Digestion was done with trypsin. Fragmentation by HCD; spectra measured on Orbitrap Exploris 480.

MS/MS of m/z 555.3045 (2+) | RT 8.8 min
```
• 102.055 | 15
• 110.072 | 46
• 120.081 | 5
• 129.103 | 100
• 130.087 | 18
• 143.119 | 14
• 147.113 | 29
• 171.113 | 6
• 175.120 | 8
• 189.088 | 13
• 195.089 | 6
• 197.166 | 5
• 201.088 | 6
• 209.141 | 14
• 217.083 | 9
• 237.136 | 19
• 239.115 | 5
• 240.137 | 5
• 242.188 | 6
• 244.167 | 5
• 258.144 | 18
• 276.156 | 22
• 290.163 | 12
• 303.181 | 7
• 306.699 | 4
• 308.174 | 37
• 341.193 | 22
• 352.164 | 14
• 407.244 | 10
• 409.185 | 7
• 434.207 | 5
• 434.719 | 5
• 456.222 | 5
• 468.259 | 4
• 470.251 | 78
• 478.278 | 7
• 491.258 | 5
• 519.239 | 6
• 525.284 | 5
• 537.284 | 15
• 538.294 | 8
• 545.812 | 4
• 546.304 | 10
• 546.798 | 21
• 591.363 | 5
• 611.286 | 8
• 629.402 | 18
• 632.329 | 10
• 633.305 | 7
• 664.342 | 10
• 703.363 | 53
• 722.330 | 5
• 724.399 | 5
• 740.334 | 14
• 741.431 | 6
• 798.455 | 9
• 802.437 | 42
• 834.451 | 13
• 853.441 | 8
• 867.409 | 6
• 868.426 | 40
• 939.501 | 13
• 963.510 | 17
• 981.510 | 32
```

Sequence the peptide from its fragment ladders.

A neutral mass of 1108.594 Da follows from the precursor at m/z 555.3045 with charge 2+.

The y-ion series, read from the C-terminus, with a start of 19.018 (water plus a proton):
y1 147.113: +128.095 = K
y2 276.156: +129.043 = E
y4 519.239: +243.083 = tentatively D + Q, or E + N, or G + W, order unknown
y5 632.329: +113.090 = L/I
y6 703.363: +71.034 = A
y7 802.437: +99.074 = V
y8 939.501: +137.064 = H
Difference between MH+ and the last y ion: 170.10 = tentatively A + V, or G + L/I, order unknown

b series, read from the N-terminus, beginning at a proton (1.007):
b2 171.113: +170.106 = tentatively A + V, or G + L/I, order unknown
b3 308.174: +137.061 = H
b4 407.244: +99.070 = V
b5 478.278: +71.034 = A
b6 591.363: +113.085 = L/I
b8 834.451: +243.088 = tentatively D + Q, or E + N, or G + W, order unknown
What is left from the last b ion to MH+ less water: 257.14 = tentatively E + K, or R + T, order unknown

That gives [170.106 Da]HVAL[243.088 Da]EK; these steps do not settle the rest. Read L as L or I.

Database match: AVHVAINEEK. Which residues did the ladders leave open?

AV weighs 170.106, for the gap of 170.106.
NE weighs 243.086, for the gap of 243.088.
Total: 1108.588 Da calculated, 1108.594 Da from the precursor.

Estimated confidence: 99%
Ion assignments: y1-18 at 129.103; y8^2 at 470.251; y6 at 703.363; immonium H at 110.072; y7 at 802.437; b3 at 308.174; y1 at 147.113; y2 at 276.156; precursor-17^2 at 546.798; internal VH at 237.136; y2-18 at 258.144; y1-17 at 130.087; immonium E at 102.055; internal VH-28 at 209.141; a2 at 143.119; y8 at 939.501; b8 at 834.451; b3-18 at 290.163; precursor-18^2 at 546.304; y5 at 632.329; b4 at 407.244; b5 at 478.278; y4 at 519.239; b2 at 171.113; b6 at 591.363